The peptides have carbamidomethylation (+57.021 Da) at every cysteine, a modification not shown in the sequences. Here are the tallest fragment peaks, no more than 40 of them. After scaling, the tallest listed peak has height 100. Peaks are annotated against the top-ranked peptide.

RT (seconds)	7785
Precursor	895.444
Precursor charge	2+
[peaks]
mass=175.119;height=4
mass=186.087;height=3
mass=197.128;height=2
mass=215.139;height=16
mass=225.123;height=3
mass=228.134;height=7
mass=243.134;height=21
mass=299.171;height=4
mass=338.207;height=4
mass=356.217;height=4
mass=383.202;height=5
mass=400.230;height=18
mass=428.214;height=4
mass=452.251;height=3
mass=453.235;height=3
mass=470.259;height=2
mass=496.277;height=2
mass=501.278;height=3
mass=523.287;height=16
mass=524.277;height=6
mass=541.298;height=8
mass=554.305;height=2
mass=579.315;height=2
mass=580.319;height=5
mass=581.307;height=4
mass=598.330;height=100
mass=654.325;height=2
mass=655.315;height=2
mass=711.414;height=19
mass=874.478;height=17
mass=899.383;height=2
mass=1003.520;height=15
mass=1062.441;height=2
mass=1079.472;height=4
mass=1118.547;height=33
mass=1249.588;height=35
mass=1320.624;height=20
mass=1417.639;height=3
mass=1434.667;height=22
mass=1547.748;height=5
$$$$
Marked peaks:
175.119 → y1
400.230 → y3
501.278 → y4
598.330 → y5
711.414 → y6
874.478 → y7
1003.520 → y8
1118.547 → y9
1249.588 → y10
1320.624 → y11
1434.667 → y12
1547.748 → y13
243.134 → b2
356.217 → b3
470.259 → b4
541.298 → b5
1079.472 → b9
383.202 → y3-NH3
580.319 → y5-H2O
581.307 → y5-NH3
1417.639 → y12-NH3
225.123 → b2-H2O
338.207 → b3-H2O
452.251 → b4-H2O
453.235 → b4-NH3
523.287 → b5-H2O
654.325 → b6-H2O
655.315 → b6-NH3
899.383 → b8-NH3
1062.441 → b9-NH3
215.139 → a2
186.087 → internal-NA
228.134 → internal-LN
299.171 → internal-LNA
Candidate peptides: {"ELLNAMDEYIPTPQR": "99%"}
PTMs: none
Formula: C78H124N20O26S
Monoisotopic mass: 1788.8716 Da
Backbone bonds with an ion: 12 of 14
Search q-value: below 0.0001
Protein: Elongation factor Tu (tufA, O66429)
Position in protein: 200-214

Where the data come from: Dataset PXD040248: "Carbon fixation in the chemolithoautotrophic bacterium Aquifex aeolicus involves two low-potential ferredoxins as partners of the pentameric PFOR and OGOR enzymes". This one is from Aquifex aeolicus. Conditions of this sample: strain: VF5; material: cells; medium: SME mineral medium with thiosulfate under H2/CO2; time: late exponential phase; extract: total protein extract (5% SDS), S-Trap digestion. Proteolytic enzyme: trypsin. Instrument used: Q Exactive. Fragmentation used: HCD.